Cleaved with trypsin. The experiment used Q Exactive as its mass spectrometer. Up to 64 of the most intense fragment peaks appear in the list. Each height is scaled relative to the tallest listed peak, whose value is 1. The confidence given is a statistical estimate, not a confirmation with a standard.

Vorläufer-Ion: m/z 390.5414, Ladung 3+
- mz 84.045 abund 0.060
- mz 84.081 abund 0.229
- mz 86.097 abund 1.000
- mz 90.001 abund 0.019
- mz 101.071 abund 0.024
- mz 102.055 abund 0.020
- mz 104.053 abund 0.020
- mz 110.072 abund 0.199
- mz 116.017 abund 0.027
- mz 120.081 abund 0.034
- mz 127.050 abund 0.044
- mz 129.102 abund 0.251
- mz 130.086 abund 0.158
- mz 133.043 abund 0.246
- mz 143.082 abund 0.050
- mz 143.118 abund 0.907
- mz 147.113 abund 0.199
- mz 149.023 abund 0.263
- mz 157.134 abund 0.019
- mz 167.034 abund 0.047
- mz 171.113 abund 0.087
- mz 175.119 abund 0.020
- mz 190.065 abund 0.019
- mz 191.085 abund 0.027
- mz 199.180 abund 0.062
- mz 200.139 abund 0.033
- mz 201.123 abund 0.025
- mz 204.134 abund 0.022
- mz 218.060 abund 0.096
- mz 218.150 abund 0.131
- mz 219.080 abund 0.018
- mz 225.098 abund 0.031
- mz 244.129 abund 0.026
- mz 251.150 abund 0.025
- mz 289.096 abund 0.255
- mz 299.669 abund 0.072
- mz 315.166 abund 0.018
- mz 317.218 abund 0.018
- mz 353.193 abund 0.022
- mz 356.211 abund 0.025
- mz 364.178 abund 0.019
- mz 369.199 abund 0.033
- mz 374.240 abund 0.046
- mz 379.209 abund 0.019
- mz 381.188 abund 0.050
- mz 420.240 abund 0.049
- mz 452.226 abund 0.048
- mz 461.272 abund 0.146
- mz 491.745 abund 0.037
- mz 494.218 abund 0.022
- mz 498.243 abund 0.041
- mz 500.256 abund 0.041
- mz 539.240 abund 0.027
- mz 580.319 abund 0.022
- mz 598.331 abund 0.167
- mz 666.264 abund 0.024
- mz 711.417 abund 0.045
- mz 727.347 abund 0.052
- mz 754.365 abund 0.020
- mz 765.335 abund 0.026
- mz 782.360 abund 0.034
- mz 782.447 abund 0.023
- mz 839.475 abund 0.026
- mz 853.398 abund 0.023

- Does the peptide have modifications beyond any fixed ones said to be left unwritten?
  Yes. Reportable: carbamidomethylation on C3.

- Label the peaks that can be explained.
  147.11 is y1 +K, 218.15 is y2 +A, 317.22 is y3 +V, 374.24 is y4 +G, 461.27 is y5 +S, 598.33 is y6 +H, 299.67 is y6(2+), 711.42 is y7 +I, 356.21 is y7(2+), 782.45 is y8 +A, 839.48 is y9 +G, 420.24 is y9(2+), 500.26 is y10(2+) +C[Carbamidomethyl], 171.11 is b2 +GL, 853.40 is b9, 129.10 is y1-H2O, 130.09 is y1-NH3, 200.14 is y2-H2O, 201.12 is y2-NH3, 580.32 is y6-H2O, 491.75 is y10-NH3(2+), 143.12 is a2, 190.07 is int C[Carbamidomethyl]G-CO, 218.06 is int C[Carbamidomethyl]G, 225.10 is int HS, 244.13 is int SGV, 251.15 is int IH, 289.10 is int C[Carbamidomethyl]GA, 315.17 is int SGVA, 379.21 is int GAIH, 381.19 is int HSGV, 84.08 is imm. K-NH3, 86.10 is imm. L/I, 110.07 is imm. H, 133.04 is imm. C(cam)

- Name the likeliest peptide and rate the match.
  GLC[Carbamidomethyl]GAIHSGVAK
ID confidence: high

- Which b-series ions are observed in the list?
  b2 and b9.

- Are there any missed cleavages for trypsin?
  No missed sites.

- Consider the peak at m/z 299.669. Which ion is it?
  For m/z 299.669, the assignment is y6(2+): the last 6 residues (HSGVAK), charge 2+.